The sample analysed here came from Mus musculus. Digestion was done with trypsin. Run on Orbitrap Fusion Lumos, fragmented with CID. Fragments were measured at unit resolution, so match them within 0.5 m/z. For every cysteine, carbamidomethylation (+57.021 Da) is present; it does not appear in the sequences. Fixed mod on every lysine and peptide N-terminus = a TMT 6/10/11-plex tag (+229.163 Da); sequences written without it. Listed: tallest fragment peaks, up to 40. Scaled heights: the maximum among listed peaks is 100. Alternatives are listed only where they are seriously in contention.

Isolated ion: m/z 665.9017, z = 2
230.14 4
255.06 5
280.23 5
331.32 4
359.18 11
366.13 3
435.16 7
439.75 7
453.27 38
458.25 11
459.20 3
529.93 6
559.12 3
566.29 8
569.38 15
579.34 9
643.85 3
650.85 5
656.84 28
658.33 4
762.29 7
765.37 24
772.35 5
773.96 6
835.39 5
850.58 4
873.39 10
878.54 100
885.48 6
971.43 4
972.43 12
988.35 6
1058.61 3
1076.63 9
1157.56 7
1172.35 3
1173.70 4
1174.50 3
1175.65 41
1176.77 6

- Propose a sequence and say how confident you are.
  EPIPVLPTVH
Estimated probability: 0.99

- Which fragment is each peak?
  255.06,y2
453.27,y4
566.29,y5
762.29,y7
972.43,y9
359.18,b1
569.38,b3
765.37,b5
878.54,b6
1076.63,b8
1175.65,b9
435.16,y4-H2O
1058.61,b8-H2O
331.32,a1
850.58,a6
656.84,prec-H2O^2
1176.77,b9+i

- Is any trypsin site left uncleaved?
  It has none.

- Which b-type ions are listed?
  b1, b3, b5, b6, b8 and b9.